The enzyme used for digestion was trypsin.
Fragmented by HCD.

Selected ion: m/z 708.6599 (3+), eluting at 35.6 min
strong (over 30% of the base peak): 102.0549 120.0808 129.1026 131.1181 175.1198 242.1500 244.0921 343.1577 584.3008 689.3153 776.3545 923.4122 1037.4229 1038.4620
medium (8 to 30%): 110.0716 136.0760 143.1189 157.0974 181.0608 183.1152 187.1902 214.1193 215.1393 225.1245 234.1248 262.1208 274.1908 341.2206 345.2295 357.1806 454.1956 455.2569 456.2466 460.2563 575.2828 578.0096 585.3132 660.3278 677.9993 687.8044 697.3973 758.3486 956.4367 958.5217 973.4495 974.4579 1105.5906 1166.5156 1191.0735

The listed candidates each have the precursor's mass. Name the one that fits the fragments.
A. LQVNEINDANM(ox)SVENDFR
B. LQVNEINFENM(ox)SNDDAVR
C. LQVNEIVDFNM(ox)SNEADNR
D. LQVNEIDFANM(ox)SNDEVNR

B
Match counts for b and y ions: 6 for A, 13 for B, 6 for C and 6 for D.

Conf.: confident
Peak identities: E immonium 102.0549, F immonium 120.0808, y(1) 175.1198, internal VN 214.1193, b(2)-NH3 225.1245, internal NF-CO 234.1248, b(2) 242.1500, internal NE 244.0921, internal NF 262.1208, y(2) 274.1908, b(3) 341.2206, y(3) 345.2295, internal NEI 357.1806, b(4) 455.2569, internal VNEI 456.2466, y(4) 460.2563, y(5) 575.2828, b(5) 584.3008, y(6) 689.3153, b(6) 697.3973, y(7)-H2O 758.3486, y(7) 776.3545, y(9) 1037.4229